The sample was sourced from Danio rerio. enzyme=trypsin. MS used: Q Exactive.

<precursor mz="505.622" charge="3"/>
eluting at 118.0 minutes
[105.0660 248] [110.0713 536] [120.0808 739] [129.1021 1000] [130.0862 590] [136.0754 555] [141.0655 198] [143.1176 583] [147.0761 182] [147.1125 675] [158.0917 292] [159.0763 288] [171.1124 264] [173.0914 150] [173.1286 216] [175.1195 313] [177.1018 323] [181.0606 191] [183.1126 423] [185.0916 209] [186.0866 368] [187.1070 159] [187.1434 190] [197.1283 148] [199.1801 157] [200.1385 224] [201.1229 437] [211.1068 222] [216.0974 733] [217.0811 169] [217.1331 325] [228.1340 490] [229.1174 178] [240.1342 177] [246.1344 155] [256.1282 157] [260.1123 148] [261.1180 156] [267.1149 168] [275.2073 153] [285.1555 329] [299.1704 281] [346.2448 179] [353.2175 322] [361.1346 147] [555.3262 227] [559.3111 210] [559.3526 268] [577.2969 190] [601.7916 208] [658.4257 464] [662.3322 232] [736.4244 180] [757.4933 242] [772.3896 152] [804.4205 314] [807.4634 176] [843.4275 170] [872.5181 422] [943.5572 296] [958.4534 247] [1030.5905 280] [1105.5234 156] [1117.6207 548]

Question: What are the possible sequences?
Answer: INAVSSADVVNVAKK
Chance of being right: 99%

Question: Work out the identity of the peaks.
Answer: y1+ at 147.1125, y2+ at 275.2073, y3+ at 346.2448, y5+ at 559.3526, y6+ at 658.4257, y7+ at 757.4933, y8+ at 872.5181, y9+ at 943.5572, y10+ at 1030.5905, y11+ at 1117.6207, y11++ at 559.3111, b2+ at 228.1340, b3+ at 299.1704, y1-H2O+ at 129.1021, y1-NH3+ at 130.0862, b2-NH3+ at 211.1068, a2+ at 200.1385, internal NAV at 285.1555, internal SSAD at 361.1346

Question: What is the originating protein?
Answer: Cytochrome b-c1 complex subunit 2, mitochondrial (uqcrc2b, Q6IQ59), residues 417 to 431.

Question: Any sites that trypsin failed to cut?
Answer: The enzyme failed to cut after K14, giving a count of 1.